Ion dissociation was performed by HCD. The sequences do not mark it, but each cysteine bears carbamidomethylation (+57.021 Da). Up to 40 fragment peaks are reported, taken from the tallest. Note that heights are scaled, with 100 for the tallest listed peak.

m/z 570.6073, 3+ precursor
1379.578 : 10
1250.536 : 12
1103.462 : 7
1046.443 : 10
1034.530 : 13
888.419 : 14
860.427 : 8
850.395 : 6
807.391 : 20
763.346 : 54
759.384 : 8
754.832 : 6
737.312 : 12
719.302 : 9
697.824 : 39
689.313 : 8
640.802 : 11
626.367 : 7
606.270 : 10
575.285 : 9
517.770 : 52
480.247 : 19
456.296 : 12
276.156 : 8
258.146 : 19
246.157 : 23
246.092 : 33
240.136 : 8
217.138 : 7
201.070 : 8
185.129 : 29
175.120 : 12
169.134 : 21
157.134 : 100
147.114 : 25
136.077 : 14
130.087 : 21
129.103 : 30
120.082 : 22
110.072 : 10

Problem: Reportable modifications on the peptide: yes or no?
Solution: No, none.

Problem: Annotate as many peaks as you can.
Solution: y1+ +K at 147.114, y2+ +E at 276.156, y4+ +GF at 480.247, y7+ +PTE at 807.391, y9+ +AR at 1034.530, y9++ at 517.770, y10++ +D at 575.285, y11++ +M at 640.802, y12++ +N at 697.824, y13++ +M at 763.346, b2+ +AL at 185.129, y1-H2O+ at 129.103, y1-NH3+ at 130.087, y2-H2O+ at 258.146, y12-NH3++ at 689.313, y13-NH3++ at 754.832, a2+ at 157.134, int. MN at 246.092, imm. F at 120.082

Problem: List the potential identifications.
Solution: ALMNMDARPTEGFEK (prob. 99%)

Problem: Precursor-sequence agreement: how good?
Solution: A theoretical m/z of 570.6044 puts the error at +5.1 ppm.

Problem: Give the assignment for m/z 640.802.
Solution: Peak m/z 640.802 -> y11++: the last 11 residues (MDARPTEGFEK), charge 2+.

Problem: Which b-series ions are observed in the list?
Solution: b2.

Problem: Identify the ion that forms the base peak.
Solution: m/z 157.134 is assigned as a2+, that is, the first 2 residues (AL), charge 1+, minus CO.